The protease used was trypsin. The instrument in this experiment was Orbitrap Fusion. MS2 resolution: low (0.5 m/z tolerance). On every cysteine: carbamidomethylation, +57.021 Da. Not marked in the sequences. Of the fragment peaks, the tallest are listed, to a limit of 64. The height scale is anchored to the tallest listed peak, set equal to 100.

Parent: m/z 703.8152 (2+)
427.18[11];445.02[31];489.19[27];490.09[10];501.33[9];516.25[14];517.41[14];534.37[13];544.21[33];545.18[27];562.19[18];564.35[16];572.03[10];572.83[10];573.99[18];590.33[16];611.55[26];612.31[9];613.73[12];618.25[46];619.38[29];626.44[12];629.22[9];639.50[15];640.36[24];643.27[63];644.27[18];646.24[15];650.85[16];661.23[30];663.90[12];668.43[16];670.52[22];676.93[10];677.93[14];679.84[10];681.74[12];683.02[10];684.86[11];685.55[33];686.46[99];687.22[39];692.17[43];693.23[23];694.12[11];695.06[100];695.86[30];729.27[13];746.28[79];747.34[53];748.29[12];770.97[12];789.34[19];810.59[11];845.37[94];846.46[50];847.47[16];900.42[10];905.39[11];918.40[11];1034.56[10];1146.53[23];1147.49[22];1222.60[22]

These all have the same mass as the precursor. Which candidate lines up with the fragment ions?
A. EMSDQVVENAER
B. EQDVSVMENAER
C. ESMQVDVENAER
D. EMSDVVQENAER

The answer is D, EMSDVVQENAER. For the b and y ions, the match counts are 7 for A, 7 for B, 5 for C and 11 for D.

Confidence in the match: very strong, 99%
Fragment assignments: 445.02 [b4-H2O]; 489.19 [y4]; 490.09 [y4 13C]; 544.21 [b5-H2O]; 562.19 [b5]; 618.25 [y5]; 639.50 [y11^2]; 643.27 [b6-H2O]; 644.27 [b6-H2O 13C]; 661.23 [b6]; 695.06 [precursor-H2O^2]; 729.27 [y6-NH3]; 746.28 [y6]; 789.34 [b7]; 845.37 [y7]; 846.46 [y7 13C]; 900.42 [b8-H2O]; 918.40 [b8]; 1146.53 [y10]